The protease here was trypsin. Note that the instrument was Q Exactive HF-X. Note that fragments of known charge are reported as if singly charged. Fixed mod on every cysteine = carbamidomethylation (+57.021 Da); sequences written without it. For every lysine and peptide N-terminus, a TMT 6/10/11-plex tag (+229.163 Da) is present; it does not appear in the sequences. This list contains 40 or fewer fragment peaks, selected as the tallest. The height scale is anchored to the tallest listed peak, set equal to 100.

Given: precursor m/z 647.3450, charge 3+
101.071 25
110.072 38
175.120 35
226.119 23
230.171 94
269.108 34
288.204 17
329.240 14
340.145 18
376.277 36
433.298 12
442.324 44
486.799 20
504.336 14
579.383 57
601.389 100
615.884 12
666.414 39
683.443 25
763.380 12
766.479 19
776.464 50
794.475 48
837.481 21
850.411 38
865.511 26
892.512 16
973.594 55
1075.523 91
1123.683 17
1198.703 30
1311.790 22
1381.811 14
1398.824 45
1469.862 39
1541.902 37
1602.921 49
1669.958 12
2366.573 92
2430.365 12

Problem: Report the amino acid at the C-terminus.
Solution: Arginine, R.

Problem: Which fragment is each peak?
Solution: 175.12 y1 | 288.20 y2 | 763.38 y6 | 850.41 y7 | 1075.52 y9 | 329.24 b1 | 442.32 b2 | 579.38 b3 | 666.41 b4 | 794.48 b5 | 865.51 b6 | 776.46 b5-H2O | 766.48 a5 | 101.07 imm. Q | 110.07 imm. H | 230.17 intact tag

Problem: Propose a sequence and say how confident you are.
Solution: VLHSQAPQSSMQEIR - high